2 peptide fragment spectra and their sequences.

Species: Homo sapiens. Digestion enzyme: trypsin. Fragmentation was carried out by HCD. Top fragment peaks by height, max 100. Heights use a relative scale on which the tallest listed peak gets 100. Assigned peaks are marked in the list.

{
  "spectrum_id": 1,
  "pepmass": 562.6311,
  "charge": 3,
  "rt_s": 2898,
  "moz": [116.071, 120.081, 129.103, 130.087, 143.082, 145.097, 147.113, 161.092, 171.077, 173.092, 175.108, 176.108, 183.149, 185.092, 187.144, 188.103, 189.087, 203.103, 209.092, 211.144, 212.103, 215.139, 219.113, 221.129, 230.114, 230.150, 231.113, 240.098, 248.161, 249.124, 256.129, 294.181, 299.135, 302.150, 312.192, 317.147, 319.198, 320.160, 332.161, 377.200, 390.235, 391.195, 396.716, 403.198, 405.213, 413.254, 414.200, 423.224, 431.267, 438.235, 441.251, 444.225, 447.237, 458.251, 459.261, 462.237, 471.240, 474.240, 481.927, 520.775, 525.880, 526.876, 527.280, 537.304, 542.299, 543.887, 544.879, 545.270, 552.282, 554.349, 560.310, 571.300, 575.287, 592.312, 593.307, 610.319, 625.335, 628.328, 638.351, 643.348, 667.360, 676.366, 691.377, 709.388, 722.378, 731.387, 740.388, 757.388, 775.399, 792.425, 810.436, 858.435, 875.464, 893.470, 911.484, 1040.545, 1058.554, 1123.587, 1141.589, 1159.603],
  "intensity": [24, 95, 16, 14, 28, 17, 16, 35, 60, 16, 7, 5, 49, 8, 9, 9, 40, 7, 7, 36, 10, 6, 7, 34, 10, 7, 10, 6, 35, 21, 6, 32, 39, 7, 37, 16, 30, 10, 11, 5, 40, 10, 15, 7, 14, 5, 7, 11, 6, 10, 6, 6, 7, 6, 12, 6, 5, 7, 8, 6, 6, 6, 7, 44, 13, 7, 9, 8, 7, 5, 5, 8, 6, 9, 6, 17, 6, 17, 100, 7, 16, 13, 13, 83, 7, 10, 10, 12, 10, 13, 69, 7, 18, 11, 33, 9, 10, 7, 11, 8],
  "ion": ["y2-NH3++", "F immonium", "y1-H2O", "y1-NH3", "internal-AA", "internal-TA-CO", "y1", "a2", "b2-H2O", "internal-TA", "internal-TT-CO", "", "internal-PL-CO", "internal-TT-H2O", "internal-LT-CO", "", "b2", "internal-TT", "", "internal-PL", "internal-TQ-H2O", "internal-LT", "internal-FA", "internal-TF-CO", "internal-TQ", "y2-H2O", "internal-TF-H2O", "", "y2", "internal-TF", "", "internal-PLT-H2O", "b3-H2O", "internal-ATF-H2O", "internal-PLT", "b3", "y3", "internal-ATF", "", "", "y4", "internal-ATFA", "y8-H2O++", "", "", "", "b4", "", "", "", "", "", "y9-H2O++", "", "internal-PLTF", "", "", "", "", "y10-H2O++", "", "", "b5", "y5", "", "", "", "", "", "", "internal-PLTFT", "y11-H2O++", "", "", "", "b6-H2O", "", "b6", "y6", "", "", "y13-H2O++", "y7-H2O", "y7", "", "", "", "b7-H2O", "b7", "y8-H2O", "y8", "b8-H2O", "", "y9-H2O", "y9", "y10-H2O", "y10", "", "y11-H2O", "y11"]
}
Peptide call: STQPLTFTTATFAATK
Conf.: firm
Alternatives: none
PTMs: none | Molecular formula: C76H120N18O25 | Error: +2.5 ppm | Intensity explained: 82% | Cleavages seen: 14 of 15 | Protein match: Protein Tob1 (TOB1, P50616) | Protein positions: 171-186 | Neutral mass: 1684.871 Da | Residues the ladder does not order: S1-T2

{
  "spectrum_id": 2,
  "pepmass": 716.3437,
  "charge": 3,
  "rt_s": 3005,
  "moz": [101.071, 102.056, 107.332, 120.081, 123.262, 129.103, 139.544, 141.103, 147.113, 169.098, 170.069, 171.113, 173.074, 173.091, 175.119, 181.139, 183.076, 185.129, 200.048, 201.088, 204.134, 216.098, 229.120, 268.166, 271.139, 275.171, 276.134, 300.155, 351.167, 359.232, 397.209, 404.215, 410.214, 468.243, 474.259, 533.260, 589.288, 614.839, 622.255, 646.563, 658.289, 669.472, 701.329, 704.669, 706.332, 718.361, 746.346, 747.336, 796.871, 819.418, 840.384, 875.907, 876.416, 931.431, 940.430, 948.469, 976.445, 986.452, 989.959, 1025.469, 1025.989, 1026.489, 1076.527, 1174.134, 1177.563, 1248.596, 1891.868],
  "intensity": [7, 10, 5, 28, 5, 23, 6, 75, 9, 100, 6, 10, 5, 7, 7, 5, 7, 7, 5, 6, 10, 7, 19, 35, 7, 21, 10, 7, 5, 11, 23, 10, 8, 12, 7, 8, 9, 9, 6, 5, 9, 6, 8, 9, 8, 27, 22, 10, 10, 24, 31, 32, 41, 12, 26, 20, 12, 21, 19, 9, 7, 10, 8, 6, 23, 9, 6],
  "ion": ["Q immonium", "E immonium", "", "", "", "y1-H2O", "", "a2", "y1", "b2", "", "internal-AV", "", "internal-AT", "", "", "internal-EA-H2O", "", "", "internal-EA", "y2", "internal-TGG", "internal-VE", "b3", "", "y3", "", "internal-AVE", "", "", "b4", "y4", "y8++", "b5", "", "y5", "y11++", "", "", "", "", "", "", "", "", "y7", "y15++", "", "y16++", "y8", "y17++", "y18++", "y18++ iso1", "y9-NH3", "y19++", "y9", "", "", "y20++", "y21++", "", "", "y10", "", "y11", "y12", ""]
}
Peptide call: PAVEASTGGEATQETGKEEAGK
Conf.: firm
Alternatives: none
PTMs: none | Molecular formula: C87H143N25O38 | Error: +3.1 ppm | Intensity explained: 75% | Cleavages seen: 18 of 21 | Protein match: 182 kDa tankyrase-1-binding protein (TNKS1BP1, Q9C0C2) | Protein positions: 103-124 | Neutral mass: 2146.009 Da | Residues the ladder does not order: G8-E10, G16-K17